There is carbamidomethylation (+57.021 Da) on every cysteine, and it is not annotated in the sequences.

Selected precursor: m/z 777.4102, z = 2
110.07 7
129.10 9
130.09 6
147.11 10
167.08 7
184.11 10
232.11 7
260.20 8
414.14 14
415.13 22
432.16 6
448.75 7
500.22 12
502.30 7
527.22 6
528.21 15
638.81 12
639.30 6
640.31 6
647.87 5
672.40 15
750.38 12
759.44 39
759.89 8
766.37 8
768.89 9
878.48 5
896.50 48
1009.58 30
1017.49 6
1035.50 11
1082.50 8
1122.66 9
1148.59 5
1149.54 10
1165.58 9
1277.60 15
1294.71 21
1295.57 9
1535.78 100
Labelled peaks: 896.50 = y8; 759.44 = y7; 1009.58 = y9; 415.13 = b4-NH3; 1294.71 = y12; 528.21 = b5-NH3; 672.40 = y6; 1277.60 = b12-NH3; 414.14 = b4-H2O; 638.81 = b12-H2O^2+; 1035.50 = b10-NH3; 147.11 = y1; 1149.54 = b11-NH3; 1122.66 = y10; 768.89 = precursor-NH3^2+; 129.10 = y1-H2O; 260.20 = y2; 502.30 = y4; 232.11 = a2; 110.07 = H immonium; 448.75 = y8^2+; 130.09 = y1-NH3; 432.16 = b4; 640.31 = b6-H2O; 639.30 = b12-NH3^2+; 527.22 = b5-H2O; 878.48 = y8-H2O
Potential peptides: {"QMGDILHSGLNQLK": "very high"}
Chemical formula: C66H112N20O21S
Theoretical neutral mass: 1552.8032 Da
Precursor mass error: +1.7 ppm
Share of listed intensity explained: 64%
Source protein: 2,2-dialkylglycine decarboxylase (SMACR_07315, A0A8S8ZDS0)
Residues: 420-433
Protein's organism: Sordaria macrospora

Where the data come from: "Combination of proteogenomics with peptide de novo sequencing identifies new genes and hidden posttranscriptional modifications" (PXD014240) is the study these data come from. This one is from Sordaria macrospora. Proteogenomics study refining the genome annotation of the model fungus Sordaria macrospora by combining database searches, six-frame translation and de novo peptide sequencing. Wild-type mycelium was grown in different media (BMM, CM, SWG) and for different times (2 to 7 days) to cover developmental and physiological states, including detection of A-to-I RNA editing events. Sample conditions: strain: R19027 (wild type); genotype: wild type; genome: PRJNA391581; material: mycelium; time: 7 days; medium: BMM liquid medium; method: trypsin digestion, pH 8. Proteins were proteolysed with trypsin.